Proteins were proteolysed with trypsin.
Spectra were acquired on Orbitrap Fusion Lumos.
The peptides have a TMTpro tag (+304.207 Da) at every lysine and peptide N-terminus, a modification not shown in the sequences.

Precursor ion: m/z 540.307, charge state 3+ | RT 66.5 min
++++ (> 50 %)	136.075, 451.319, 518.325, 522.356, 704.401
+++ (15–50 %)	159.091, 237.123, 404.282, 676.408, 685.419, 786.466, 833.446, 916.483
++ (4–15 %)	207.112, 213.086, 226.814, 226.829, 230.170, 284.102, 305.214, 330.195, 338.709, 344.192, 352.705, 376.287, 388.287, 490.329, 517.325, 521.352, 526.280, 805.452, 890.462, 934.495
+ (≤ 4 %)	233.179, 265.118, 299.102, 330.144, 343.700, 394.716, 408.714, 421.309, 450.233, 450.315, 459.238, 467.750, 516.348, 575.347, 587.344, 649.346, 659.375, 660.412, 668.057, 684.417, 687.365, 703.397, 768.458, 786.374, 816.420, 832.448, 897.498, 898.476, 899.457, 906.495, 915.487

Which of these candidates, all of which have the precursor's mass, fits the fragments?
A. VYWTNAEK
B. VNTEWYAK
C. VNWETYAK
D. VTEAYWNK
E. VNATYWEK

It is C, VNWETYAK. For the b and y ions, the match counts are 2 for A, 6 for B, 9 for C, 2 for D and 3 for E.

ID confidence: 99%
Fragment ions:
immonium Y	136.08
immonium W	159.09
internal-TY-28	237.12
internal-TY	265.12
whole tag	305.21
a1	376.29
b1	404.28
y1	451.32
a2	490.33
b2	518.33
y2	522.36
a3	676.41
y3	685.42
b3	704.40
y4-18	768.46
y4	786.47
a4	805.45
b4-17	816.42
b4	833.45
y5-18	897.50
y5-17	898.48
a5	906.50
b5-18	916.48
b5	934.50